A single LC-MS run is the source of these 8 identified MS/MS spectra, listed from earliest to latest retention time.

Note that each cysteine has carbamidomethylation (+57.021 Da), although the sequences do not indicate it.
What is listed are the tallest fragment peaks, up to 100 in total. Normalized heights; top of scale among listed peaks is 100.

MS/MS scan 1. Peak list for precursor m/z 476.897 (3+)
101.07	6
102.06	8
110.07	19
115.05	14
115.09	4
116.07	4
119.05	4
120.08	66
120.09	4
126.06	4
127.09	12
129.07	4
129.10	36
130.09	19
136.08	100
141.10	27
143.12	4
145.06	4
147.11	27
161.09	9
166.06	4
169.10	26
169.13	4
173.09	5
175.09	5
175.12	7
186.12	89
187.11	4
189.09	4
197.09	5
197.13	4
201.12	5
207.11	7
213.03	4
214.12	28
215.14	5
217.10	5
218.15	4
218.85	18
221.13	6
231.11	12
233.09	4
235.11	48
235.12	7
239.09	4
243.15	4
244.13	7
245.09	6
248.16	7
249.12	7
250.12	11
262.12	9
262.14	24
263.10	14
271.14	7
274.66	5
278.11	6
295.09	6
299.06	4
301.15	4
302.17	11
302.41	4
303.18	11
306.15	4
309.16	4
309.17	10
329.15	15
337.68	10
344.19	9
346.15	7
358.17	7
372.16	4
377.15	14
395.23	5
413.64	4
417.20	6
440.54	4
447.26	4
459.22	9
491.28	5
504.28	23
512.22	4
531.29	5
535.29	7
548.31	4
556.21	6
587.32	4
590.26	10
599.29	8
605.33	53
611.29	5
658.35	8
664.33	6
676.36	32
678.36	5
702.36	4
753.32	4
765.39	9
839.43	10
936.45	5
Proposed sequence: NVDFNYATK[GG]DK [0.99]
Backbone bonds with an ion: 8 of 10
Identified fragments: 147.11 [y1] | 262.14 [y2] | 504.28 [y3] | 605.33 [y4] | 676.36 [y5] | 839.43 [y6] | 214.12 [b2] | 329.15 [b3] | 590.26 [b5] | 753.32 [b6] | 129.10 [y1-H2O] | 130.09 [y1-NH3] | 244.13 [y2-H2O] | 587.32 [y4-H2O] | 658.35 [y5-H2O] | 936.45 [y7-NH3] | 599.29 [y9-H2O++] | 197.09 [b2-NH3] | 186.12 [a2] | 301.15 [a3] | 173.09 [int. AT] | 207.11 [int. YA-CO] | 235.11 [int. YA] | 250.12 [int. NY-CO] | 262.12 [int. FN] | 263.10 [int. DF] | 278.11 [int. NY] | 344.19 [int. TK[GG]] | 358.17 [int. K[GG]D] | 377.15 [int. DFN] | 459.22 [int. TK[GG]D] | 120.08 [imm(F)] | 136.08 [imm(Y)]

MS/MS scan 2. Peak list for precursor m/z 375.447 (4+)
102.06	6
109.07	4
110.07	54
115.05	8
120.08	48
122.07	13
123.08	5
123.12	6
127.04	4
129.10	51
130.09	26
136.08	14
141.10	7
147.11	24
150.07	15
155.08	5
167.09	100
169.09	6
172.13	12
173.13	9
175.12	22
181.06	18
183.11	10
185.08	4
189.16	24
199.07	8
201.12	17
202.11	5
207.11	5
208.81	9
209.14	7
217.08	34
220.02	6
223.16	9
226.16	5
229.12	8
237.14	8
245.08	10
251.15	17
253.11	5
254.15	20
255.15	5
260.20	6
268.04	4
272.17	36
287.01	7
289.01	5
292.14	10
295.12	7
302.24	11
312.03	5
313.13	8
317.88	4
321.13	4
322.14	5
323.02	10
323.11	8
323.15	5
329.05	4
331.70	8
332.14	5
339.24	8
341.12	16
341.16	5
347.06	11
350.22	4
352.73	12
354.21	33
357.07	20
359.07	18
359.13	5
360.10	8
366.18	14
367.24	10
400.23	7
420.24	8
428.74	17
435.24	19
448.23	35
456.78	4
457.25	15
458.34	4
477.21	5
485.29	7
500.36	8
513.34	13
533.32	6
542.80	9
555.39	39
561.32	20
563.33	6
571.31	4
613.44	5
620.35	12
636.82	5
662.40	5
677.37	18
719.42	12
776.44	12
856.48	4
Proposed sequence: LDEDLHVK[GG]YPR [0.99]
Backbone bonds with an ion: 8 of 10
Identified fragments: 175.12 [y1] | 272.17 [y2] | 435.24 [y3] | 677.37 [y4] | 776.44 [y5] | 457.25 [y6++] | 571.31 [y8++] | 229.12 [b2] | 255.15 [y2-NH3] | 201.12 [a2] | 102.06 [imm(E)] | 110.07 [imm(H)] | 136.08 [imm(Y)]

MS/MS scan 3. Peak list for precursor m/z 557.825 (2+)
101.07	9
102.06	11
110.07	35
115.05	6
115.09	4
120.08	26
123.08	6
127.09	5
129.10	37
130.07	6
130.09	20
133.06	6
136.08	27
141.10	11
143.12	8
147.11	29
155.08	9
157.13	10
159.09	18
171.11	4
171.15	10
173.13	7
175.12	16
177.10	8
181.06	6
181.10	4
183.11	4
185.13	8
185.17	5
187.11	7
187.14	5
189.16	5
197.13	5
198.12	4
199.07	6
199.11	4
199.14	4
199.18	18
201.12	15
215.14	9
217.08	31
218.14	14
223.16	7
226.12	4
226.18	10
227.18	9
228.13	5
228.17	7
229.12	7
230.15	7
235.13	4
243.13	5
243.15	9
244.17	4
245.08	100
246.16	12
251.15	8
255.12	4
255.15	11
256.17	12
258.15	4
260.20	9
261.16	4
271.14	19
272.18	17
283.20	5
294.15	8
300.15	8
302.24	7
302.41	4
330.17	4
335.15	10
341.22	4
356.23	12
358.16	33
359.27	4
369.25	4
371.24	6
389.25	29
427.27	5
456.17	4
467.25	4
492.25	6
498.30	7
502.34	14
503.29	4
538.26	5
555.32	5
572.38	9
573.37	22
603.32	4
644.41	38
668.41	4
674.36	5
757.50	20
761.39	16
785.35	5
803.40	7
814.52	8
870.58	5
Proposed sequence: DELLAAIK[GG]K [0.99]
Backbone bonds with an ion: 7 of 8
Identified fragments: 147.11 [y1] | 389.25 [y2] | 502.34 [y3] | 573.37 [y4] | 644.41 [y5] | 757.50 [y6] | 870.58 [y7] | 245.08 [b2] | 358.16 [b3] | 129.10 [y1-H2O] | 130.09 [y1-NH3] | 371.24 [y2-H2O] | 217.08 [a2] | 330.17 [a3] | 256.17 [int. LAA] | 369.25 [int. LLAA] | 427.27 [int. AIK[GG]] | 498.30 [int. AAIK[GG]] | 102.06 [imm(E)]

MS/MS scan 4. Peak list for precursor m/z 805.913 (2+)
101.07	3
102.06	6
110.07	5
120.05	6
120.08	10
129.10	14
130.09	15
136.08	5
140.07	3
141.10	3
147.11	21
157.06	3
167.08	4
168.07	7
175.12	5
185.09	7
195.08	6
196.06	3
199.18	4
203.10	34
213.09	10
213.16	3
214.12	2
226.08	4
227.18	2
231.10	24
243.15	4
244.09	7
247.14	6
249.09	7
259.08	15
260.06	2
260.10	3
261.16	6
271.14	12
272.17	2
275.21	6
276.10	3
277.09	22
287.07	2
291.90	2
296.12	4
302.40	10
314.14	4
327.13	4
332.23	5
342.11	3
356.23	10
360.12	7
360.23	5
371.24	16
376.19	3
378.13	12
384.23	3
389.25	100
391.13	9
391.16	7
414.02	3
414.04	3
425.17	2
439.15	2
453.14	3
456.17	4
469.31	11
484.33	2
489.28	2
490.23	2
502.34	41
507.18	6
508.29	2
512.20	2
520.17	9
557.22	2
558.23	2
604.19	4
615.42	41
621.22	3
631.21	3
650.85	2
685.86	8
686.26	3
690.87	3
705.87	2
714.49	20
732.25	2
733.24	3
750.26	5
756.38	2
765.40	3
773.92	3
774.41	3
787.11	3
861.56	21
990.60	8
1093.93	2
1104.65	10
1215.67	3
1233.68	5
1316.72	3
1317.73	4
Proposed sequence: TEM[Oxidation]ENEFVLIK[GG]K [0.99]
Backbone bonds with an ion: 10 of 11
Identified fragments: 147.11 [y1] | 389.25 [y2] | 502.34 [y3] | 615.42 [y4] | 714.49 [y5] | 861.56 [y6] | 990.60 [y7] | 1104.65 [y8] | 1233.68 [y9] | 690.87 [y10++] | 231.10 [b2] | 378.13 [b3] | 507.18 [b4] | 621.22 [b5] | 750.26 [b6] | 129.10 [y1-H2O] | 130.09 [y1-NH3] | 371.24 [y2-H2O] | 484.33 [y3-H2O] | 1215.67 [y9-H2O] | 1316.72 [y10-CH4SO] | 213.09 [b2-H2O] | 314.14 [b3-CH4SO] | 360.12 [b3-H2O] | 557.22 [b5-CH4SO] | 604.19 [b5-NH3] | 686.26 [b6-CH4SO] | 732.25 [b6-H2O] | 733.24 [b6-NH3] | 203.10 [a2] | 773.92 [p-CH4SO++] | 199.18 [int. LI-CO] | 213.16 [int. VL] | 226.08 [int. EN-H2O] | 227.18 [int. LI] | 244.09 [int. EN] | 247.14 [int. FV] | 249.09 [int. EM[Oxidation]-CO] | 259.08 [int. EM[Oxidation]-H2O] | 277.09 [int. EM[Oxidation]] | 356.23 [int. IK[GG]] | 360.23 [int. FVL] | 376.19 [int. EFV] | 391.13 [int. M[Oxidation]EN] | 391.16 [int. NEF] | 469.31 [int. LIK[GG]] | 489.28 [int. EFVL] | 490.23 [int. NEFV] | 520.17 [int. EM[Oxidation]EN] | 102.06 [imm(E)] | 120.08 [imm(F)]

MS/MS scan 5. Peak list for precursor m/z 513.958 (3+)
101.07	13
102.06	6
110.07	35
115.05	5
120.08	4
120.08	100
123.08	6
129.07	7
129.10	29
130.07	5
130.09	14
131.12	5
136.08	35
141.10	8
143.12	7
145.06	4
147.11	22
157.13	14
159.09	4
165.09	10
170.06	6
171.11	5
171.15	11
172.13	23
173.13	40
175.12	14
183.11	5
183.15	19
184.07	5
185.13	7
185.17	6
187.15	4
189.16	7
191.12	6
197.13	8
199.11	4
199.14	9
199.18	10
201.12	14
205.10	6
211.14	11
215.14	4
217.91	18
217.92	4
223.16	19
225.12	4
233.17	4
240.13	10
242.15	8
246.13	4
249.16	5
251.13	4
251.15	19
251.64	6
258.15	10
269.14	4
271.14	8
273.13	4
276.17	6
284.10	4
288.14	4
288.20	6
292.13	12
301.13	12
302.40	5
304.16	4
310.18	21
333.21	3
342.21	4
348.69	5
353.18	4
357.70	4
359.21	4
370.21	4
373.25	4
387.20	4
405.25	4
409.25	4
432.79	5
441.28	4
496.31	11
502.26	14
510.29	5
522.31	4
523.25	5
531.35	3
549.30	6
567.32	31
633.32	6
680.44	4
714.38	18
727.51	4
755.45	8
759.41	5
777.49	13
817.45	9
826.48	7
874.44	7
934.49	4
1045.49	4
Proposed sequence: VK[GG]VLGSGAFGTVYK [0.99]
Backbone bonds with an ion: 9 of 13
Identified fragments: 147.11 [y1] | 310.18 [y2] | 409.25 [y3] | 510.29 [y4] | 567.32 [y5] | 714.38 [y6] | 357.70 [y6++] | 342.21 [b2] | 441.28 [b3] | 755.45 [b7] | 826.48 [b8] | 129.10 [y1-H2O] | 130.09 [y1-NH3] | 549.30 [y5-H2O] | 348.69 [y6-H2O++] | 240.13 [int. LGS-H2O] | 258.15 [int. LGS] | 120.08 [imm(F)] | 136.08 [imm(Y)]

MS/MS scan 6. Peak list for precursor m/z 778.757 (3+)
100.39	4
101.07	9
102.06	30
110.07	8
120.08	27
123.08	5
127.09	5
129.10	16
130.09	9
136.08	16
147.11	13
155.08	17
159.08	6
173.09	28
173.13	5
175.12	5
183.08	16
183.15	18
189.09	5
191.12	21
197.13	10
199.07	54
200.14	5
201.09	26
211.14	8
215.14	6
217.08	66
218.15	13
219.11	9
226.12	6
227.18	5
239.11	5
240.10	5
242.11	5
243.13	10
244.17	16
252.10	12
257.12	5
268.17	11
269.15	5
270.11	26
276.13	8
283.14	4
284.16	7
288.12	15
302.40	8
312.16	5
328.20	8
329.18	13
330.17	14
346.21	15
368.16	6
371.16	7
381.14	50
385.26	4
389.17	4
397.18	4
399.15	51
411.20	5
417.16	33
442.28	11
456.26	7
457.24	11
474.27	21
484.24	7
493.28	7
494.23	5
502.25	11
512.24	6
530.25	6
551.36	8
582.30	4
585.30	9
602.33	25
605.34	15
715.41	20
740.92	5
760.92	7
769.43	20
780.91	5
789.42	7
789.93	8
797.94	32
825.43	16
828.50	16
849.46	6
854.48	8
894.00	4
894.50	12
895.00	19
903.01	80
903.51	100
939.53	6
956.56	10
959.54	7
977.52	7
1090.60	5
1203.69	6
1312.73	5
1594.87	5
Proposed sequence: EASEIPLGPQNK[GG]QLLQQQAK [0.99]
Backbone bonds with an ion: 16 of 19
Identified fragments: 147.11 [y1] | 218.15 [y2] | 346.21 [y3] | 474.27 [y4] | 602.33 [y5] | 715.41 [y6] | 828.50 [y7] | 956.56 [y8] | 1312.73 [y10] | 769.43 [y12++] | 1594.87 [y13] | 797.94 [y13++] | 854.48 [y14++] | 903.01 [y15++] | 201.09 [b2] | 288.12 [b3] | 417.16 [b4] | 530.25 [b5] | 129.10 [y1-H2O] | 130.09 [y1-NH3] | 200.14 [y2-H2O] | 328.20 [y3-H2O] | 329.18 [y3-NH3] | 456.26 [y4-H2O] | 457.24 [y4-NH3] | 585.30 [y5-NH3] | 939.53 [y8-NH3] | 760.92 [y12-NH3++] | 789.42 [y13-NH3++] | 894.50 [y15-NH3++] | 183.08 [b2-H2O] | 270.11 [b3-H2O] | 399.15 [b4-H2O] | 512.24 [b5-H2O] | 102.06 [a1] | 173.09 [a2] | 389.17 [a4] | 502.25 [a5] | 127.09 [int. GP-CO] | 155.08 [int. GP] | 159.08 [int. AS] | 183.15 [int. IP-CO] | 189.09 [int. SE-CO] | 199.07 [int. SE-H2O] | 211.14 [int. IP] | 215.14 [int. EI-CO] | 217.08 [int. SE] | 226.12 [int. PQ] | 227.18 [int. LL] | 243.13 [int. EI] | 257.12 [int. QQ] | 268.17 [int. PLG] | 283.14 [int. GPQ] | 312.16 [int. SEI-H2O] | 330.17 [int. SEI] | 397.18 [int. GPQN] | 493.28 [int. PLGPQ] | 582.30 [int. PQNK[GG]] | 101.07 [imm(Q)] | 789.93 [y13-NH3++ 13C] | 895.00 [y15-NH3++ 13C] | 903.51 [y15++ 13C]

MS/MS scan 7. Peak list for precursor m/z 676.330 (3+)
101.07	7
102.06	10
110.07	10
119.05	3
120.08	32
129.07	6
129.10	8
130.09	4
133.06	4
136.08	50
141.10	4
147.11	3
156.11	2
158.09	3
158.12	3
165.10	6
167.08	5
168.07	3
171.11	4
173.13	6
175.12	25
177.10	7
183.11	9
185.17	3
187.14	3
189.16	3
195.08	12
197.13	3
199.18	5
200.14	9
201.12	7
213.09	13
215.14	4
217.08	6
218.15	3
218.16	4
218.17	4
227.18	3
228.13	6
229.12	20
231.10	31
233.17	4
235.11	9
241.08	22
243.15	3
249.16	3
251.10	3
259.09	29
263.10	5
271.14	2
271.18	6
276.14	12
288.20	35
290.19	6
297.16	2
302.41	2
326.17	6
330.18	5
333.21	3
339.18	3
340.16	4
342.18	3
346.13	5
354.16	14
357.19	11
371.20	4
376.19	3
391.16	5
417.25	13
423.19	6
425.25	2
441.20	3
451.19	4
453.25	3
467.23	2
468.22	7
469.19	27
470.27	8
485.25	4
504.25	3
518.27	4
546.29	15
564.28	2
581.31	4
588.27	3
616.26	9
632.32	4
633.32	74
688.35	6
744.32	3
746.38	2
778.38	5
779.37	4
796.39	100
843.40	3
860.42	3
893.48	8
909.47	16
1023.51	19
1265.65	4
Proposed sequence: EELDFQK[GG]NIYSEELR [0.99]
Backbone bonds with an ion: 10 of 14
Identified fragments: 175.12 [y1] | 288.20 [y2] | 417.25 [y3] | 546.29 [y4] | 633.32 [y5] | 796.39 [y6] | 909.47 [y7] | 1023.51 [y8] | 1265.65 [y9] | 259.09 [b2] | 158.09 [y1-NH3] | 271.18 [y2-NH3] | 778.38 [y6-H2O] | 688.35 [y10-H2O++] | 241.08 [b2-H2O] | 354.16 [b3-H2O] | 469.19 [b4-H2O] | 616.26 [b5-H2O] | 744.32 [b6-H2O] | 102.06 [a1] | 231.10 [a2] | 200.14 [int. NI-CO] | 201.12 [int. LD-CO] | 217.08 [int. SE] | 228.13 [int. NI] | 229.12 [int. LD] | 235.11 [int. DF-CO] | 251.10 [int. YS] | 263.10 [int. DF] | 276.14 [int. FQ] | 346.13 [int. SEE] | 357.19 [int. K[GG]N] | 371.20 [int. QK[GG]] | 376.19 [int. LDF] | 391.16 [int. DFQ] | 470.27 [int. K[GG]NI] | 485.25 [int. QK[GG]N] | 504.25 [int. LDFQ] | 518.27 [int. FQK[GG]] | 632.32 [int. FQK[GG]N] | 101.07 [imm(Q)] | 120.08 [imm(F)] | 136.08 [imm(Y)]

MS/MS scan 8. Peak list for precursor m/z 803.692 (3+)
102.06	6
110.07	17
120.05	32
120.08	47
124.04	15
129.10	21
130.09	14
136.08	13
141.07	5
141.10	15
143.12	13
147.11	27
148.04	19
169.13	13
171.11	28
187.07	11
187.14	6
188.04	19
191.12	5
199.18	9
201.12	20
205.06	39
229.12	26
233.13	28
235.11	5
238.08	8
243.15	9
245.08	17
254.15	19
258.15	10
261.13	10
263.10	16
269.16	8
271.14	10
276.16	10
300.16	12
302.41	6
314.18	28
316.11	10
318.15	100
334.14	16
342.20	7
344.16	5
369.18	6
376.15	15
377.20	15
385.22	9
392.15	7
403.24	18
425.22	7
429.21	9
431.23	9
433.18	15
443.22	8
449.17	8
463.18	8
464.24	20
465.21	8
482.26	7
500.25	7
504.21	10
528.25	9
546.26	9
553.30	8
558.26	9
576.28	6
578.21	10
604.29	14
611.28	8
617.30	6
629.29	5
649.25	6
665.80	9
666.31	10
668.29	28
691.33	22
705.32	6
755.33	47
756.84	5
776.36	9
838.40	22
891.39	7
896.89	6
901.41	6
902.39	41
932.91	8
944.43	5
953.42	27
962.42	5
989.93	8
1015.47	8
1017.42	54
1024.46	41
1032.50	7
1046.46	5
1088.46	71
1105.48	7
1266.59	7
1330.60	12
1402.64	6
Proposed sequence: LGM[Oxidation]IDAFDEAK[GG]ADFSGM[Oxidation]STEK [0.99]
Backbone bonds with an ion: 16 of 20
Identified fragments: 147.11 [y1] | 276.16 [y2] | 377.20 [y3] | 464.24 [y4] | 611.28 [y5] | 668.29 [y6] | 755.33 [y7] | 902.39 [y8] | 1017.42 [y9] | 1088.46 [y10] | 1330.60 [y11] | 665.80 [y11++] | 896.89 [y15++] | 1046.46 [y18++] | 171.11 [b2] | 318.15 [b3] | 431.23 [b4] | 546.26 [b5] | 617.30 [b6] | 129.10 [y1-H2O] | 130.09 [y1-NH3] | 258.15 [y2-H2O] | 604.29 [y6-CH4SO] | 691.33 [y7-CH4SO] | 838.40 [y8-CH4SO] | 953.42 [y9-CH4SO] | 1024.46 [y10-CH4SO] | 1266.59 [y11-CH4SO] | 756.84 [y13-H2O++] | 254.15 [b3-CH4SO] | 482.26 [b5-CH4SO] | 528.25 [b5-H2O] | 553.30 [b6-CH4SO] | 944.43 [b9-CH4SO] | 1015.47 [b10-CH4SO] | 891.39 [b16-NH3++] | 143.12 [a2] | 403.24 [a4] | 187.07 [int. DA] | 201.12 [int. ID-CO] | 205.06 [int. GM[Oxidation]] | 229.12 [int. ID] | 233.13 [int. M[Oxidation]I-CO] | 235.11 [int. FS] | 245.08 [int. DE] | 261.13 [int. M[Oxidation]I] | 263.10 [int. FD] | 300.16 [int. IDA] | 314.18 [int. AK[GG]] | 316.11 [int. DEA] | 334.14 [int. DAF] | 376.15 [int. M[Oxidation]ID] | 385.22 [int. AK[GG]A] | 392.15 [int. FDE] | 425.22 [int. EAK[GG]-H2O] | 429.21 [int. K[GG]AD] | 433.18 [int. GM[Oxidation]ID] | 443.22 [int. EAK[GG]] | 449.17 [int. DAFD] | 463.18 [int. AFDE] | 500.25 [int. AK[GG]AD] | 558.26 [int. DEAK[GG]] | 576.28 [int. K[GG]ADF] | 102.06 [imm(E)] | 120.08 [imm(F)] | 666.31 [y11++ 13C]

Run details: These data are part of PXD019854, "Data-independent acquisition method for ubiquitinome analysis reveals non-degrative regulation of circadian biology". Organism of origin: Homo sapiens. Lysis in SDC buffer, reduction/alkylation, trypsin/LysC digestion; basic reversed-phase fractionation into 96 fractions concatenated into pools; K-ε-GG antibody diGly enrichment; nanoLC (50 cm C18) on Q Exactive HF-X, DDA Top12 HCD for library. The sample: strain: U2OS; material: cells; treatment: MG132 (proteasome inhibitor); dose: 10 µM; time: 4 h; medium: DMEM with 10% fetal bovine serum; extract: diGly (K-ε-GG) antibody enrichment; fraction: pool P1. The proteins were cleaved with trypsin. These are HCD spectra.